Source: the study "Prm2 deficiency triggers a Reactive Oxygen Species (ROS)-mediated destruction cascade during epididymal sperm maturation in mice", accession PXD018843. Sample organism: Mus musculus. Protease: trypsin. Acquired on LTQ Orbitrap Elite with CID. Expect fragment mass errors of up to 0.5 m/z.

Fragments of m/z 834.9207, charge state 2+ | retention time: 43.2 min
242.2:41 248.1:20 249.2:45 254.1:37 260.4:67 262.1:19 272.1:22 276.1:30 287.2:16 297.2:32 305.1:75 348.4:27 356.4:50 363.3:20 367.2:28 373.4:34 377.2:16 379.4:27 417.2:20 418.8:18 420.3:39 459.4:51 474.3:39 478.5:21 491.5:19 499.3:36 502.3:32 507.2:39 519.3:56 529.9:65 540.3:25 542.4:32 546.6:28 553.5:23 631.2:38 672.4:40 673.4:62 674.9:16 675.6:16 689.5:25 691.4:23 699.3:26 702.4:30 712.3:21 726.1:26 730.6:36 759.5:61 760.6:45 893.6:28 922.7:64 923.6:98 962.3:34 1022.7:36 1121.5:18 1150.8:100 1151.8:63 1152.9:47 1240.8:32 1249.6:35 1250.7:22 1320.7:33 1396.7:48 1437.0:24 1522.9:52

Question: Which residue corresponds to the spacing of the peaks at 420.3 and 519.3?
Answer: It works out to 99.0, which fits valine (V) (residue mass 99.1).

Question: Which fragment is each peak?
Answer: 260.4 = y2; 373.4 = y3; 672.4 = y7; 759.5 = y8; 922.7 = y9; 1150.8 = y11; 1249.6 = y12; 1320.7 = y13; 420.3 = b4; 519.3 = b5; 1522.9 = b15; 502.3 = b5-17; 893.6 = b8-17; 491.5 = a5; 1151.8 = y11 isotope; 1250.7 = y12 isotope

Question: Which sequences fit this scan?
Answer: SM[+15.9949]NAVEVYSGANGILK
Probability: 98%
Alternatives: none

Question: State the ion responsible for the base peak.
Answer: At m/z 1150.8 the ion is y11, which denotes the last 11 residues (EVYSGANGILK), charge 1+.

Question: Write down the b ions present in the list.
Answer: b4, b5 and b15.

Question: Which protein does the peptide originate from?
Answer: 3-hydroxyisobutyrate dehydrogenase, mitochondrial (Hibadh, Q99L13), residues 105 to 120.

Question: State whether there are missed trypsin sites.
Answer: No, none.